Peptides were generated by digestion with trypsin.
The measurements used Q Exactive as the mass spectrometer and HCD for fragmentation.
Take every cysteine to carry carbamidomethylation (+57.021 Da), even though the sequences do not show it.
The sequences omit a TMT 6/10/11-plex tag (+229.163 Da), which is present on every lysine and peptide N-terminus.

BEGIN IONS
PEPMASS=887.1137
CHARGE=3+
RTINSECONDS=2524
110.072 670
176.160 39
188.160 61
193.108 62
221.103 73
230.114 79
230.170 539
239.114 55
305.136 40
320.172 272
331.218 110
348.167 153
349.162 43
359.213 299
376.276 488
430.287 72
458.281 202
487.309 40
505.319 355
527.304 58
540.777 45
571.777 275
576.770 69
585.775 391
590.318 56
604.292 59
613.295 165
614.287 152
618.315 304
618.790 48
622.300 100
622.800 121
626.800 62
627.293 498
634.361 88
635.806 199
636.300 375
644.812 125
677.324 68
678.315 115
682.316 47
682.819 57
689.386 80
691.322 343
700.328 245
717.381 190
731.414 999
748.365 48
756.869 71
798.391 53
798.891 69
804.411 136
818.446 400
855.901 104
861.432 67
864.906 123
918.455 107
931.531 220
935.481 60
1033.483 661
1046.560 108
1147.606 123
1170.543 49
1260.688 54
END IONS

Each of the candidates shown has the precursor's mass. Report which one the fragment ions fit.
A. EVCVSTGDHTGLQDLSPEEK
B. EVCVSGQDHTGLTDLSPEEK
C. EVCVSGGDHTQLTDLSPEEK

Selected: C, EVCVSGGDHTQLTDLSPEEK. Ion types: b and y; matched: 13 for A, 18 for B and 23 for C.

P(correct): 0.99
Annotation: 110.072: imm H, 221.103: HT-H2O internal, 230.114: TQ internal, 230.170: intact tag, 239.114: HT internal, 331.218: a1, 359.213: b1, 376.276: y1, 430.287: a2, 458.281: b2, 487.309: y2-H2O, 505.319: y2, 576.770: b9-H2O²⁺, 585.775: b9²⁺, 590.318: a3, 618.315: b3, 627.293: b10-H2O²⁺, 634.361: y3, 636.300: b10²⁺, 689.386: a4, 691.322: b11-H2O²⁺, 700.328: b11²⁺, 717.381: b4, 731.414: y4, 756.869: b12²⁺, 798.391: b13-H2O²⁺, 798.891: b13-H2O²⁺ M+1, 804.411: b5, 818.446: y5, 855.901: b14-H2O²⁺, 861.432: b6, 864.906: b14²⁺, 918.455: b7, 931.531: y6, 1033.483: b8, 1046.560: y7, 1147.606: y8, 1170.543: b9, 1260.688: y9